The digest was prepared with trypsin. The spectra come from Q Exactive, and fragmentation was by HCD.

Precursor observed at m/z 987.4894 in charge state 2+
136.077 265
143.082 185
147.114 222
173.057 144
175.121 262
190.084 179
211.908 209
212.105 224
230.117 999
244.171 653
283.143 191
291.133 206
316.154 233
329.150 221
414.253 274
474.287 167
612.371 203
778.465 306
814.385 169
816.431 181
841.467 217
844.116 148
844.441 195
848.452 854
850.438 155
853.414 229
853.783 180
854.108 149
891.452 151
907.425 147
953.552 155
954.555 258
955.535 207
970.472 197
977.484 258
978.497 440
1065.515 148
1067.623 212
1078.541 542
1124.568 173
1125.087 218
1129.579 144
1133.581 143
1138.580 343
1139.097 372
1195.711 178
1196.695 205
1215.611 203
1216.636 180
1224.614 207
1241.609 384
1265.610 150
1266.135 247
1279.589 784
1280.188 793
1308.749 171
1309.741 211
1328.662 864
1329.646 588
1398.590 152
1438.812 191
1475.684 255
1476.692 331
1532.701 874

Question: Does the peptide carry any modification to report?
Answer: The answer is no.

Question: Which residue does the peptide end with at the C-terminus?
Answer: The residue is arginine (R).

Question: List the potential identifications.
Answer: AAEGLGFSYTEPNYWIR 99%

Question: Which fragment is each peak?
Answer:
1532.701	y12
1328.662	y10
848.452	y6
1078.541	y8
1241.609	y9
1476.692	y11 iso1
136.077	imm. Y
175.121	y1
977.484	y7
1475.684	y11
329.150	b4
143.082	b2
474.287	y3
907.425	y15-H2O 2+